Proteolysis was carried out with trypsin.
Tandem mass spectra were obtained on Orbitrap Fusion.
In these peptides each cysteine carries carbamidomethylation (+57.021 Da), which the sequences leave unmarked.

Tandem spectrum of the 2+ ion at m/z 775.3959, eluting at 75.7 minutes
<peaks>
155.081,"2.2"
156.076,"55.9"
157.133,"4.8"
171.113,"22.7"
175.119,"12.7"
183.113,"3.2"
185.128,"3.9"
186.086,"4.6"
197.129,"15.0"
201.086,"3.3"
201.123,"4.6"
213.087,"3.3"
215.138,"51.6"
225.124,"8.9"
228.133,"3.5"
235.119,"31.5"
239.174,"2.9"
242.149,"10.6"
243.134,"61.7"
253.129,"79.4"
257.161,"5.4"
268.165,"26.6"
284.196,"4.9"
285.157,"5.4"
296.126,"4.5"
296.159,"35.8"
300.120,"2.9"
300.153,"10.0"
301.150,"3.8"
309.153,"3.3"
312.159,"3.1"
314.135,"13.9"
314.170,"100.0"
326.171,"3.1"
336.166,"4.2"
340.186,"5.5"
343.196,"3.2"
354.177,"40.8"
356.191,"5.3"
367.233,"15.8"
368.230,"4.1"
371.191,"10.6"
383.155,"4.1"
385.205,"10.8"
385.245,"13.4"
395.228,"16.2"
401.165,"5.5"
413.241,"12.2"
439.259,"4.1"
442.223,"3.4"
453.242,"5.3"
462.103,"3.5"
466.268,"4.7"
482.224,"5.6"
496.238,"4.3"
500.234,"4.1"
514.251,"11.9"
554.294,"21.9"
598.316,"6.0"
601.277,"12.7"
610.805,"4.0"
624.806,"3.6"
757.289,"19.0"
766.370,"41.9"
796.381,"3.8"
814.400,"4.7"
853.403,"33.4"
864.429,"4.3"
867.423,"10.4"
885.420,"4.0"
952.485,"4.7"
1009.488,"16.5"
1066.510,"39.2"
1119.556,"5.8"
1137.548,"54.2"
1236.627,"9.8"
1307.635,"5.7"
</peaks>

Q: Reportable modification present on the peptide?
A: The answer is no.

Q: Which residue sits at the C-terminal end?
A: H (histidine).

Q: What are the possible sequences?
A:
#1 ELAVAGGVSPDTVTPH, probability 0.99

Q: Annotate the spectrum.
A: b3 (314.170) | y2 (253.129) | b2 (243.134) | y1 (156.076) | y12 (1137.548) | a2 (215.138) | y7 (766.370) | y3 (354.177) | y11 (1066.510) | b3-H2O (296.159) | y8 (853.403) | y2-H2O (235.119) | int AV (171.113) | y5 (554.294) | y10 (1009.488) | b4-H2O (395.228) | int PDT (314.135) | a4 (385.245) | b4 (413.241) | int PDTVT (514.251) | int AVA (242.149) | y13 (1236.627) | b2-H2O (225.124) | b7 (598.316) | y12-H2O (1119.556) | y14 (1307.635) | int SPDT (401.165) | int VAGG (285.157) | y4 (453.242) | int LAV (284.196) | int LA-CO (157.133) | y9 (952.485) | b5-H2O (466.268) | int AGG (186.086) | int TV (201.123) | int PDT-H2O (296.126) | y10-H2O++ (496.238) | y3-H2O (336.166) | int LA (185.128) | int GGVS (301.150) | int VAG (228.133) | int PD (213.087) | int TV-H2O (183.113) | int SPD (300.120)

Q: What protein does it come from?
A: Tyrosine recombinase XerD (xerD, Q5LSY2, Ruegeria pomeroyi), residues 242 to 257.